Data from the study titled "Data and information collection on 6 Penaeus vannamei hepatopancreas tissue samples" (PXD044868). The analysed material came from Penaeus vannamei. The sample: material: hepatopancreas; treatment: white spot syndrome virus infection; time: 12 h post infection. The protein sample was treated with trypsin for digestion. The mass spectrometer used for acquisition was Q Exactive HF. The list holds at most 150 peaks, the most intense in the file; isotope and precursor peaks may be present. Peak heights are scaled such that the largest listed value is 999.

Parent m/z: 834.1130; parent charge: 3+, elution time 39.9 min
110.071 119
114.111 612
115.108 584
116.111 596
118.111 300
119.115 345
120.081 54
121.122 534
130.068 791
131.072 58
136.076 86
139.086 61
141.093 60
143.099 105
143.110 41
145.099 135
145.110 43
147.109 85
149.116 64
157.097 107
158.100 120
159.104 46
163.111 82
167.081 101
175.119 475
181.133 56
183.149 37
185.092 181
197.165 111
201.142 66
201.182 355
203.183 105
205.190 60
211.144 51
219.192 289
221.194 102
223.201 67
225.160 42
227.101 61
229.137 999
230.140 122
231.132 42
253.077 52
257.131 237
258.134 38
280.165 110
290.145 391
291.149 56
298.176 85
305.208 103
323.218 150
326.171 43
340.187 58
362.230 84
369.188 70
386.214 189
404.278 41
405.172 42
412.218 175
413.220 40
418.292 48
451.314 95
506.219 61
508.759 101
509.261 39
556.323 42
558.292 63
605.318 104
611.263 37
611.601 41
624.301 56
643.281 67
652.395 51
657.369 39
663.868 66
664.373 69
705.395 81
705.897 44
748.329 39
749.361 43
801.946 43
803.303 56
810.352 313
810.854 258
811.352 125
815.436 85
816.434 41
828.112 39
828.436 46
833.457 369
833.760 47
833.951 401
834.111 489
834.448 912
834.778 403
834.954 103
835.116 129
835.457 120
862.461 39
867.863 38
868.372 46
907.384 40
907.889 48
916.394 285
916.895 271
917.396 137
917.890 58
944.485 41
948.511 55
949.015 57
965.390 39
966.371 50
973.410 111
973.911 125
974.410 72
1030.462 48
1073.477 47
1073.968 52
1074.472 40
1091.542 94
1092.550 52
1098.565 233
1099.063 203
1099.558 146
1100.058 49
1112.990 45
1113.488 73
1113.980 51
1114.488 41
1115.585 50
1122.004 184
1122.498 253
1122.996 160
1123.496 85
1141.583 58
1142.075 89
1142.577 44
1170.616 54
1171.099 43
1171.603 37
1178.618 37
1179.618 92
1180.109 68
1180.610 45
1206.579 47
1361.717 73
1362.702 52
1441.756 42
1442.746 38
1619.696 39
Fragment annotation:
  834.448 parent^3+ isotope
  114.111 reporter ion
  116.111 reporter ion
  115.108 reporter ion
  121.122 reporter ion
  834.111 parent^3+
  175.119 y1
  834.778 parent^3+ 2nd isotope
  119.115 reporter ion
  118.111 reporter ion
  386.214 y3
  835.116 parent^3+ 3rd isotope
  605.318 b4
  1091.542 y10
  815.436 y8
  362.230 b1
  705.395 b9^2+
  369.188 y3-NH3
  949.015 y15^2+ isotope
  948.511 y15^2+
  1092.550 y10 isotope
  1206.579 y11
  828.436 parent-NH3^3+
  705.897 b9^2+ isotope
  749.361 b6
  556.323 y5
  816.434 y8 isotope
  944.485 y9
  828.112 parent-H2O^3+
  657.369 y6
  862.461 b7
Putative peptide: (itraq8)-GGADSGLK(itraq8)DFESATGIPNR (very likely)
Modifications: an iTRAQ 8-plex tag on the N-terminus and an iTRAQ 8-plex tag on K8
Chemical formula: C93[13C]14H174N30[15N]2O36
Calculated monoisotopic mass: 2499.3179 Da
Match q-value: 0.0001
Precursor neutral mass: 2499.317 Da
Specificity: one end was not made by the enzyme
Order taken from the database: G2-D4, S5-G6, S12-A13, G15-I16, P17-N18